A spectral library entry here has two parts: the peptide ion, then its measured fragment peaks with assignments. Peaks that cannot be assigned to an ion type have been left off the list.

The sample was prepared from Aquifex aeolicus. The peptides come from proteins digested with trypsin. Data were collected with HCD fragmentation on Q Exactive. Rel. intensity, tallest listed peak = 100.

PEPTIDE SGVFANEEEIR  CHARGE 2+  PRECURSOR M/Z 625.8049
158.092 <8> [y1-NH3]
175.119 <16> [y1]
186.087 <8> [int(AN)]
191.118 <8> [int(FA-CO)]
215.138 <5> [int(EI-CO)]
216.135 <3> [a3]
219.112 <7> [int(FA)]
219.149 <7> [int(VF-CO)]
241.082 <4> [int(EE-H2O)]
243.132 <3> [int(EI)]
244.129 <42> [b3]
247.145 <4> [int(VF)]
259.092 <5> [int(EE)]
288.201 <15> [y2]
363.203 <4> [a4]
373.184 <3> [b4-H2O]
391.197 <7> [b4]
417.244 <7> [y3]
504.244 <3> [y8++]
546.288 <12> [y4]
675.333 <21> [y5]
789.374 <63> [y6]
843.383 <6> [y7-NH3]
860.411 <89> [y7]
990.448 <4> [y8-NH3]
1007.479 <100> [y8]
Estimated confidence: secure, 99%

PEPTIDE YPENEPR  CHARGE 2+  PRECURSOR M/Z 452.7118
175.119 <58> [y1]
233.129 <7> [a2]
261.122 <8> [b2]
272.172 <52> [y2]
371.180 <100> [y6++]
470.191 <9> [int(PENE)]
515.256 <34> [y4]
644.300 <59> [y5]
741.353 <54> [y6]
Estimated confidence: probable, 90%